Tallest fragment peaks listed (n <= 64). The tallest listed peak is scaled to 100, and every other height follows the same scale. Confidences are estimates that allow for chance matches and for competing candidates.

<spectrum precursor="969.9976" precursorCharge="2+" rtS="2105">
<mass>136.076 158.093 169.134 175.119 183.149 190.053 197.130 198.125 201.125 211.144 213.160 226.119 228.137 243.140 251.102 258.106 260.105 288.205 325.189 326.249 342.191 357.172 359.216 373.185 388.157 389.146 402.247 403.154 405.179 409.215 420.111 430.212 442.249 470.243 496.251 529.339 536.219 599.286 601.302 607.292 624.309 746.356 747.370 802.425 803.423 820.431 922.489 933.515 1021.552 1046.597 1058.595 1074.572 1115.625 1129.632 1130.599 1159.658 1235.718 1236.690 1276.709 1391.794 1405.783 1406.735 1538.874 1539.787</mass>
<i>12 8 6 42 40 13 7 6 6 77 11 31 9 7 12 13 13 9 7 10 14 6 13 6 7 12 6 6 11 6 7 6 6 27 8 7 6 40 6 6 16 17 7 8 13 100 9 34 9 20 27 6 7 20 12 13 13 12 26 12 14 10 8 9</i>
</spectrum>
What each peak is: 158.093 (y1-NH3) | 169.134 (internal-PV-CO) | 175.119 (y1) | 183.149 (a2) | 197.130 (internal-PV) | 211.144 (b2) | 260.105 (internal-MQ) | 325.189 (internal-PVGA) | 389.146 (internal-MQE) | 405.179 (internal-QEF) | 409.215 (y3) | 442.249 (a4) | 470.243 (b4) | 496.251 (y4) | 536.219 (internal-MQEF) | 599.286 (b5) | 624.309 (y6) | 746.356 (b6) | 802.425 (y8-H2O) | 820.431 (y8) | 933.515 (y9) | 1046.597 (y10) | 1129.632 (y11-CH4SO) | 1276.709 (y12-CH4SO)
Proposed peptide: [+26.0157]-LAMQEFM[+15.9949]ILPVGASSFR
Confidence: 90%
Could also be: none found
Modifications: an acetaldehyde adduct on the N-terminus and oxidation on M7
Precursor mass error: +3.3 ppm
Matched intensity: 58%
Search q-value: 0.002
Observed mass: 1937.981 Da
Residues the ladder does not order: L1-A2, M3-Q4, P10-V11, G12-A13, S15-F16

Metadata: Sample: Mus musculus. Conditions of this sample: strain: C57BL/6J; material: retina; extract: global proteome (no glycan enrichment). Digest: trypsin. Mass spectrometer: LTQ Orbitrap Velos. Fragmentation method: HCD.